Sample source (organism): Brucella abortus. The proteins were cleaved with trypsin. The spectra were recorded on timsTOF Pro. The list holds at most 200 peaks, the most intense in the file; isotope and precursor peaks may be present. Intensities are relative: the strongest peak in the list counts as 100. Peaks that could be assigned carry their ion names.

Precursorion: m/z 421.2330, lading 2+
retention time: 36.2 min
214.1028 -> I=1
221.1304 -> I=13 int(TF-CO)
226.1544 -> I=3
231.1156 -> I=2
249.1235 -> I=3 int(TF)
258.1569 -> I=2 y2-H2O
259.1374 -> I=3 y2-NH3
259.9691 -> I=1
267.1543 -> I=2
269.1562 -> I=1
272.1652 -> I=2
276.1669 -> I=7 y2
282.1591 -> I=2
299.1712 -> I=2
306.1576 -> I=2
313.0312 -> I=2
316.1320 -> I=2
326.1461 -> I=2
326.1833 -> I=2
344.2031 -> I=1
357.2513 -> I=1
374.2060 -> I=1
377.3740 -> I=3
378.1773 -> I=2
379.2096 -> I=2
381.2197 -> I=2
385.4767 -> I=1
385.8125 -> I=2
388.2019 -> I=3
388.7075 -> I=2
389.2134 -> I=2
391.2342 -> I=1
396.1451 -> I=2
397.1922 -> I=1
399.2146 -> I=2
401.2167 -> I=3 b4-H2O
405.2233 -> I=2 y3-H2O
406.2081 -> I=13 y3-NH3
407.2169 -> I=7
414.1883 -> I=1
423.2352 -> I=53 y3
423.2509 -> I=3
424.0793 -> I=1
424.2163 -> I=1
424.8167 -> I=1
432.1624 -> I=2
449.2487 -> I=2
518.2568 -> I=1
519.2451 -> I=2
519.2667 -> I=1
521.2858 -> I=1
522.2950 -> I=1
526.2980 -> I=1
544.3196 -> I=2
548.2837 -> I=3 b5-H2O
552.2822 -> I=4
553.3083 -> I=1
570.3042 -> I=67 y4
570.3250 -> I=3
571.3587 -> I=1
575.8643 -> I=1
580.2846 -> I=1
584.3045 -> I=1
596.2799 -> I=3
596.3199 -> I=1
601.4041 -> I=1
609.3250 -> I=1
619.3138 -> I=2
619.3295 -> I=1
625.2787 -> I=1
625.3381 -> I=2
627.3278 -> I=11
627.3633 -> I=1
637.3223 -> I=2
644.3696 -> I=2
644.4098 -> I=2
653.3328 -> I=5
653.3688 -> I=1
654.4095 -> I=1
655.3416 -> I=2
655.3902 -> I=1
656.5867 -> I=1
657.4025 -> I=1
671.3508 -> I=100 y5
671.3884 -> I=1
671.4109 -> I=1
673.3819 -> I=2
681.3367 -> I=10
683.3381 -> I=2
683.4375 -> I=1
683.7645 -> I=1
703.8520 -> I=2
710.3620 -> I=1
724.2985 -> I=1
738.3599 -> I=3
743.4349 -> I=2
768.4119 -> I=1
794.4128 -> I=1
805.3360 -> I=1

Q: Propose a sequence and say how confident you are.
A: GLTFFTR (prob. 99%)

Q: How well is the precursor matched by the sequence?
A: The m/z calculates to 421.2320, so the error is +2.4 ppm.

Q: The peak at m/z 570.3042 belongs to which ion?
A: The ion observed at m/z 570.3042 is y4. It represents the last 4 residues (FFTR), charge 1+.

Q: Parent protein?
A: Transcriptional regulator, AsnC family (BruAb2_0459, Q578Q2), residues 66 to 72.